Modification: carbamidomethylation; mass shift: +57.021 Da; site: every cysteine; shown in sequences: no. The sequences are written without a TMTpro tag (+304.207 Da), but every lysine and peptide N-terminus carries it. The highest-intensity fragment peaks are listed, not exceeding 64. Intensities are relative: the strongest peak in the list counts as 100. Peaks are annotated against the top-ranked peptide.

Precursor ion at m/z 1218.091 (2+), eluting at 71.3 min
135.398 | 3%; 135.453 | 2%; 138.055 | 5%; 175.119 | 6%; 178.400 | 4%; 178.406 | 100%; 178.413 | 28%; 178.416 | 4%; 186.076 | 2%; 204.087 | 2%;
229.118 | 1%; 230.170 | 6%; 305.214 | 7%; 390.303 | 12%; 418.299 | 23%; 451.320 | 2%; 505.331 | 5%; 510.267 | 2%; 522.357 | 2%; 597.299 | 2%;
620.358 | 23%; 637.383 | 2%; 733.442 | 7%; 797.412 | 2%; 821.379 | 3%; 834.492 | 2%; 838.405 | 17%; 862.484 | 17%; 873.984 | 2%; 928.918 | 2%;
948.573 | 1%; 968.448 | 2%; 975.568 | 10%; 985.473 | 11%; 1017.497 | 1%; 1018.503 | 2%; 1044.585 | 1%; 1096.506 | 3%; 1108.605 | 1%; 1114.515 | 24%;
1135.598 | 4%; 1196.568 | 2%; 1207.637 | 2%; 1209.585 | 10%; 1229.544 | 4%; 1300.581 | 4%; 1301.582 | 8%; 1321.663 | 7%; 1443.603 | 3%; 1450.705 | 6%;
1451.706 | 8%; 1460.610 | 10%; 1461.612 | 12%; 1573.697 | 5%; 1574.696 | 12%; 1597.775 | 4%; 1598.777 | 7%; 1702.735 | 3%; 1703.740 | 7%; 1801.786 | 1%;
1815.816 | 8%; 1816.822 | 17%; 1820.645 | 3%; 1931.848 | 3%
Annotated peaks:
  175.119 y1+
  510.267 y4+
  597.299 y5+
  838.405 y8+
  985.473 y9+
  1114.515 y10+
  1229.544 y11+
  1300.581 y12+
  1460.610 y13+
  1573.697 y14+
  1702.735 y15+
  1815.816 y16+
  418.299 b1+
  505.331 b2+
  620.358 b3+
  733.442 b4+
  862.484 b5+
  975.568 b6+
  1135.598 b7+
  1321.663 b9+
  1450.705 b10+
  1597.775 b11+
  821.379 y8-NH3+
  968.448 y9-NH3+
  1096.506 y10-H2O+
  390.303 a1+
  834.492 a5+
  1209.585 p-NH3++
  229.118 internal DL
  305.214 cleaved tag
  1451.706 b10+ isotope
  1461.612 y13+ isotope
  1598.777 b11+ isotope
  1816.822 y16+ isotope
Hits:
1. ISDLEICADEFPGSSATYR, 99%
Elemental formula: C99[13C]7H164N24[15N]2O37S
Intensity explained: 57%
Bond coverage: 14 of 18

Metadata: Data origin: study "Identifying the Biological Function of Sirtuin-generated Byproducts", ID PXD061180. Sample source (organism): Homo sapiens. Sample details: strain: HCT116; material: cell lysate; extract: soluble fraction after 48-58 °C heat gradient; multiplexed treatments: water control, O-acetyl-ADP-ribose, ADP-ribose, nicotinamide, NAD, AMP (1 mM each). The digest was prepared with trypsin. For these measurements the instrument was Orbitrap Fusion Lumos and fragmentation was done by HCD.